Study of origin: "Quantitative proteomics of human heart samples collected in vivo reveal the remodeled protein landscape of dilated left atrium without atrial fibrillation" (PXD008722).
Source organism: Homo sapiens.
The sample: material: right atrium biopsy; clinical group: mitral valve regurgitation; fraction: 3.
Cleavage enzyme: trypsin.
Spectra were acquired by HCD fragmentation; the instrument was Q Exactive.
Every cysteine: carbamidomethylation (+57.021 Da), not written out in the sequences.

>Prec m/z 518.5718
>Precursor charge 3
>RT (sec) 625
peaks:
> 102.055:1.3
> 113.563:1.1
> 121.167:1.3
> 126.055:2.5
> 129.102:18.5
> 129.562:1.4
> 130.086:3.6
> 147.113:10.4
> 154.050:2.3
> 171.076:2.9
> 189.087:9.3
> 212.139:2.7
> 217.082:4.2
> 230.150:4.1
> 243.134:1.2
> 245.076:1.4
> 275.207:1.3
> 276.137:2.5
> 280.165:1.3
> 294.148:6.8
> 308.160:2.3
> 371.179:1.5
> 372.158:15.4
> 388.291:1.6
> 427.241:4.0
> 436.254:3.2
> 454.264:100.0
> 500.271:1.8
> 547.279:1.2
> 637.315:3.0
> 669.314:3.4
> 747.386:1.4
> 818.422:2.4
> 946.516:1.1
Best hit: SEDEM(ox)KAS(fo)EDLKK
Reliability: good, 85%
Theoretical neutral mass: 1552.6927 Da; Backbone bonds with an ion: 8 of 12; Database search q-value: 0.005; Protein's organism: Homo sapiens
What each peak is:
102.06,Imm-E
129.10,y(1)-H2O
130.09,y(1)-NH3
147.11,y(1)
189.09,a(2)
217.08,b(2)
275.21,y(2)
388.29,y(3)
547.28,y(9)²⁺
637.32,y(11)-CH4SO²⁺
669.31,y(11)²⁺
747.39,y(6)
818.42,y(7)
946.52,y(8)